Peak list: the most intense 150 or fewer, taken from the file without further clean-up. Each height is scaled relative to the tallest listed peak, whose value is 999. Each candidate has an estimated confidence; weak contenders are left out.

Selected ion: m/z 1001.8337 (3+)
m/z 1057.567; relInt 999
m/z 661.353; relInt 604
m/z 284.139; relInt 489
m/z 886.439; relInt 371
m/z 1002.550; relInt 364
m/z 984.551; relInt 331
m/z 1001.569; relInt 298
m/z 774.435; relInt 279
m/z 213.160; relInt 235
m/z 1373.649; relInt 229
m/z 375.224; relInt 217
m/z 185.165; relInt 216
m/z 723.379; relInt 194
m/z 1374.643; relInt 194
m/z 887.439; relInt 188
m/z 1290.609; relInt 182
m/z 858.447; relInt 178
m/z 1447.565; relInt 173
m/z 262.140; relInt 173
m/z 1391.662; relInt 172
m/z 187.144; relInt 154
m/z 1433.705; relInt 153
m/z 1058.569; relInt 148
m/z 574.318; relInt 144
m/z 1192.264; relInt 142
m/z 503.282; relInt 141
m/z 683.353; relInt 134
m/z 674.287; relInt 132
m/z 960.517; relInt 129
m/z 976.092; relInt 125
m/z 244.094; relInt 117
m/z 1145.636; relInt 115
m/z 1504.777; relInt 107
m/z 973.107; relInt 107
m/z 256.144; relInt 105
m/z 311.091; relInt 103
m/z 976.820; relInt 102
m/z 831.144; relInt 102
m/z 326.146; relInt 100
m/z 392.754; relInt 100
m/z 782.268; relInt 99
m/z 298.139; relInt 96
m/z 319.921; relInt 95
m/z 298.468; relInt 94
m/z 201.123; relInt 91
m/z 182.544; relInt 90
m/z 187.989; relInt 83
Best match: LVANSTHYPSGYTIADQQPWISAQLDK
ID confidence: near certain
Mods: none
Monoisotopic mass: 3002.4774 Da
Mass error: +0.6 ppm
Intensity explained: 66%
Residues the ladder does not order: L1-V2, A3-H7, P9-Y12, I14-Q18, D26-K27
Assigned peaks:
m/z 262.14: y(2)
m/z 375.22: y(3)
m/z 503.28: y(4)
m/z 574.32: y(5)
m/z 661.35: y(6)
m/z 774.44: y(7)
m/z 960.52: y(8)
m/z 1057.57: y(9)
m/z 213.16: b(2)
m/z 723.38: b(7)
m/z 886.44: b(8)
m/z 1290.61: b(12)
m/z 1391.66: b(13)
m/z 1373.65: b(13)-H2O
m/z 185.17: a(2)
m/z 858.45: a(8)
m/z 201.12: int. IS
m/z 244.09: int. DQ
m/z 256.14: int. PW-CO
m/z 284.14: int. PW
m/z 326.15: int. STH
m/z 683.35: int. PWISAQ
m/z 887.44: b(8) iso1
m/z 1058.57: y(9) iso1
m/z 1374.64: b(13)-H2O iso1

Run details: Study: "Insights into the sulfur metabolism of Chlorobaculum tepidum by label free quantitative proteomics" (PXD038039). This one is from Chlorobaculum tepidum TLS. Experimental condition: material: whole cell lysate; time: 40 hours post incubation. Protein cleavage by trypsin. Ions fragmented via HCD.